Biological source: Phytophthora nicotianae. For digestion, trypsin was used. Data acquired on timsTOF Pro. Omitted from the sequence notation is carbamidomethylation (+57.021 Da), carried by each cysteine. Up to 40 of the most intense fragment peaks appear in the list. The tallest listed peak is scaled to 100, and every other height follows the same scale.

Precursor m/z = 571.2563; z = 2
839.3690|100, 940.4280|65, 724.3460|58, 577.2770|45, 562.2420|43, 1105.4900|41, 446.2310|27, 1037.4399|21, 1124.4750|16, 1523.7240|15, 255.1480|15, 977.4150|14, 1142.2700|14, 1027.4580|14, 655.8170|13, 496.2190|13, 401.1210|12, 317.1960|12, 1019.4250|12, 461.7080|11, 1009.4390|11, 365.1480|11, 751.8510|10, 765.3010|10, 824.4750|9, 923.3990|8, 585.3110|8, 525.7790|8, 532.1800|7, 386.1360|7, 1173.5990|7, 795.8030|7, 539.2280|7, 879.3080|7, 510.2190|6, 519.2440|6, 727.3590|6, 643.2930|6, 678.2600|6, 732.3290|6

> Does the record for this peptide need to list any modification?
No, none.

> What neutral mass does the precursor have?
1140.498 Da, calculated as (m/z − 1.00728) × 2.

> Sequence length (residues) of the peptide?
Number of residues: 10.

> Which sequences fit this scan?
NSTDFMEAAR (99%)

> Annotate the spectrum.
317.1960 [y3+], 446.2310 [y4+], 461.7080 [y8-H2O++], 562.2420 [prec-H2O++], 577.2770 [y5+], 678.2600 [b6-H2O+], 724.3460 [y6+], 839.3690 [y7+], 879.3080 [b8-NH3+], 923.3990 [y8-NH3+], 940.4280 [y8+], 1009.4390 [y9-H2O+], 1027.4580 [y9+]

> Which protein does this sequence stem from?
Eukaryotic translation initiation factor 3 subunit E (AM587_10008171, A0A0W8CV83), residues 342 to 351; number of other genes with the same peptide: 2.

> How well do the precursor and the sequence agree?
We calculate m/z 571.2508, so the error is +9.7 ppm.

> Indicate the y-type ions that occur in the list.
y3, y4, y5, y6, y7, y8 and y9.

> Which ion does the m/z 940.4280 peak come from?
The peak at m/z 940.4280 comes from y8+, that is, the last 8 residues (TDFMEAAR), charge 1+.